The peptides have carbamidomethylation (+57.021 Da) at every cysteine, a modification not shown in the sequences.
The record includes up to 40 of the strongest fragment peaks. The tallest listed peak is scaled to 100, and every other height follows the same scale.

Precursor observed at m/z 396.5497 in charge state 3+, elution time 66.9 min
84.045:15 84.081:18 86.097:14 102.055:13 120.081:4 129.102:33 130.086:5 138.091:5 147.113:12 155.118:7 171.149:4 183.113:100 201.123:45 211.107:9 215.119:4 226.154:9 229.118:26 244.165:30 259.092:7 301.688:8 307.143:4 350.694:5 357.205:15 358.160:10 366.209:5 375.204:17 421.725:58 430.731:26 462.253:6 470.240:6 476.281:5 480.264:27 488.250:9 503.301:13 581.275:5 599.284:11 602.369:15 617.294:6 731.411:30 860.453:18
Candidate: EVVEEVKMPK
Est. probability: 99%
Calculated monoisotopic mass: 1186.6268 Da
Intensity explained: 72%
Species: Drosophila melanogaster
Order not shown by the fragments: E1-V2
Interpreted peaks: immonium E-H2O 84.045 | immonium K-NH3 84.081 | a1 102.055 | y1-H2O 129.102 | y1-NH3 130.086 | y1 147.113 | a2 201.123 | b2-H2O 211.107 | y2-H2O 226.154 | b2 229.118 | y2 244.165 | int EE 259.092 | y5²⁺ 301.688 | y6-H2O²⁺ 357.205 | int VEE 358.160 | y6²⁺ 366.209 | y3 375.204 | y7-H2O²⁺ 421.725 | y7²⁺ 430.731 | y8²⁺ 480.264 | int EVKM 488.250 | y4 503.301 | y5 602.369 | y6 731.411 | y7 860.453

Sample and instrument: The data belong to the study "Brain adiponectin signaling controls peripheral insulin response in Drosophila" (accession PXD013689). The sample originates from Drosophila melanogaster. Anti-Myc µMACS immunoprecipitation from whole larval lysate, SDS elution, trypsin digestion, nanoLC-MS/MS on EASY-nLC 1000 with Q Exactive Plus; Mascot/Proline identification, spectral-count quantification with an edgeR negative-binomial test. Experimental condition: material: whole larvae lysate; extract: anti-Myc immunoprecipitation. Digested with trypsin.